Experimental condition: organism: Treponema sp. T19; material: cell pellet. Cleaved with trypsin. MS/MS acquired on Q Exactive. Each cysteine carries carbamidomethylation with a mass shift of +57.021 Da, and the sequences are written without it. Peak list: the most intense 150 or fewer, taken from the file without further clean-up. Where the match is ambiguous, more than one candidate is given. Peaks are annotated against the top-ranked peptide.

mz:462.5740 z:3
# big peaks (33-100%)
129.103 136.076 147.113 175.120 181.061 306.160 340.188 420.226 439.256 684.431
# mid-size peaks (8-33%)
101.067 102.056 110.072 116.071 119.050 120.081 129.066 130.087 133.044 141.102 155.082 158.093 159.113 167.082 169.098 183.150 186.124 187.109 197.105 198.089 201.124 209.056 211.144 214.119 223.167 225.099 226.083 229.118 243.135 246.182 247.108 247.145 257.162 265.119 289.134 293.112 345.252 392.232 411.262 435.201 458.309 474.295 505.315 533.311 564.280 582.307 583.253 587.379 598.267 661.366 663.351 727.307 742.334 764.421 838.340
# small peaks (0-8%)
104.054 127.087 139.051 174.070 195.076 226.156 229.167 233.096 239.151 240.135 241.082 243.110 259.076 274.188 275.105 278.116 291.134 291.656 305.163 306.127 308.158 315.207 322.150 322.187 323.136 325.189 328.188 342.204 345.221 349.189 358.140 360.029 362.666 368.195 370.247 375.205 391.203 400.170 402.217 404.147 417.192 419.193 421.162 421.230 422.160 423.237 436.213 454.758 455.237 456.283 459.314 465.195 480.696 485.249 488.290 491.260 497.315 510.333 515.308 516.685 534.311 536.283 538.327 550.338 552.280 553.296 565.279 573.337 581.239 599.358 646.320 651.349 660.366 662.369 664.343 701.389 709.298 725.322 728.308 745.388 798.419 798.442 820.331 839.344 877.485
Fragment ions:
102.056,immonium E
158.093,y1-NH3
175.120,y1
186.124,a2
214.119,b2
257.162,y2-NH3
274.188,y2
458.309,y4
459.314,y4 isotope
573.337,y5
701.389,y6
Sequence: VNVDEQQDLAVR
Conf.: 90%
Modified residues: none
Mass error: +4.0 ppm
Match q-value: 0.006
Order taken from the database: V1-N2, V3-Q6, L9-A10
Further peaks fit a co-eluting peptide: KGAYLQEYEMR/3 at m/z 463.23, with y2 306.160, b4 420.226, y3 435.201, b5 533.311, y4 598.267, b6 661.366, y5 727.307